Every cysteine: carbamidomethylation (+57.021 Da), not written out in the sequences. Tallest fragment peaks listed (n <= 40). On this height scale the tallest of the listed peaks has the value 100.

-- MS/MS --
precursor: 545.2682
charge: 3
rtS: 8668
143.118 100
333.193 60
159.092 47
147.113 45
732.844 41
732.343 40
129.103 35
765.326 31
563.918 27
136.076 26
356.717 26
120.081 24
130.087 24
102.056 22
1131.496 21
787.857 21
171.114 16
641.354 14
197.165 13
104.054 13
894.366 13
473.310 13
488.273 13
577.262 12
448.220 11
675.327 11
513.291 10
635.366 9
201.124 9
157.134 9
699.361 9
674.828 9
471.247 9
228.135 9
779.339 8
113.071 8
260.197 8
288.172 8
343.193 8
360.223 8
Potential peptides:
* GLWRQVEGMEDWK (very high, 99%)
Calculated monoisotopic mass: 1632.7719 Da | Mass error: +6.7 ppm | Share of listed intensity explained: 66% | Bonds covered: 9 of 12 | From protein: Zinc-alpha-2-glycoprotein (AZGP1, P25311) | Observed mass: 1632.783 Da | Residues whose order the peaks leave open: G1-L2, W3-R4, G8-M9
Peak identities: 147.11: y_1, 333.19: y_2, 448.22: y_3, 577.26: y_4, 765.33: y_6, 894.37: y_7, 732.34: y_11^2, 171.11: b_2, 513.29: b_4, 641.35: b_5, 129.10: y_1-H2O, 130.09: y_1-NH3, 143.12: a_2, 228.14: int QV, 471.25: int WRQ, 102.06: immonium E, 104.05: immonium M, 159.09: immonium W, 732.84: y_11^2 13C

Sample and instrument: Organism of origin: Homo sapiens. Sample conditions: material: colorectal tissue, microdissected cells (FFPE); clinical group: normal mucosa. Ion dissociation was performed by HCD.